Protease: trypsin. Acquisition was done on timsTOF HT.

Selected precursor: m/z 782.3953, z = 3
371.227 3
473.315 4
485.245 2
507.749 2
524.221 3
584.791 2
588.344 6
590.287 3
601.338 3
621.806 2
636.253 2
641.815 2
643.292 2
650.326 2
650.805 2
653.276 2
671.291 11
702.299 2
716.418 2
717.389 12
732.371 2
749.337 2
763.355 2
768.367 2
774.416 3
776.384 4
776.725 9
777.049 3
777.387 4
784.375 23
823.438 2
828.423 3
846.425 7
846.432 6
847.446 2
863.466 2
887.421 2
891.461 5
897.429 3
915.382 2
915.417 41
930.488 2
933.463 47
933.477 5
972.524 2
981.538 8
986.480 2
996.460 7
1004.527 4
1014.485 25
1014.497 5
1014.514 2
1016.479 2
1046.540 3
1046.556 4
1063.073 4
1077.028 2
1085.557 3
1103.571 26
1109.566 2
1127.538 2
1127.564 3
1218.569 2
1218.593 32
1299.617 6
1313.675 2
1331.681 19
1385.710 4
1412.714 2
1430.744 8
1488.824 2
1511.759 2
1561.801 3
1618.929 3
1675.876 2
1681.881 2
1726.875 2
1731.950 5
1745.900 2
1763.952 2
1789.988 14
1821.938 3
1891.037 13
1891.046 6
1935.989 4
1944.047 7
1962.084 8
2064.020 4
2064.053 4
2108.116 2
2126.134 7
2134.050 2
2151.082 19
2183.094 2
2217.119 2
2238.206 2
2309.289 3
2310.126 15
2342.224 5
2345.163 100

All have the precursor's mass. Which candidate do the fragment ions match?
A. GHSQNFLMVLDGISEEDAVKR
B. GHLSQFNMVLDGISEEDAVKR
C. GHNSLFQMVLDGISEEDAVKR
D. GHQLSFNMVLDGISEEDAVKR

A, namely GHSQNFLMVLDGISEEDAVKR. In terms of matched b and y ions, the counts are 25 for A, 20 for B, 20 for C and 20 for D.

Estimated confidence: near certain, 99%
Assignments: 2345.16 [prec], 933.46 [y8], 915.42 [b8], 1218.59 [y11], 1103.57 [y10], 1014.49 [b9], 784.38 [b7], 1331.68 [y12], 2151.08 [y19], 717.39 [y6], 671.29 [b6], 776.73 [prec-NH3+++], 1430.74 [y13], 1299.62 [b12], 846.43 [y7], 588.34 [y5], 1935.99 [y17], 2064.05 [y18], 776.38 [prec-H2O+++], 473.32 [y4], 1046.54 [y9], 1821.94 [y16], 1561.80 [y14], 1085.56 [y10-H2O], 1127.56 [b10], 524.22 [b5], 828.42 [y7-H2O], 507.75 [b9++], 653.28 [b6-H2O], 1109.57 [b10-H2O], 1412.71 [b13], 621.81 [b11++], 887.42 [a8], 1077.03 [b20-H2O++], 643.29 [a6], 1313.68 [y12-H2O], 2134.05 [y19-NH3]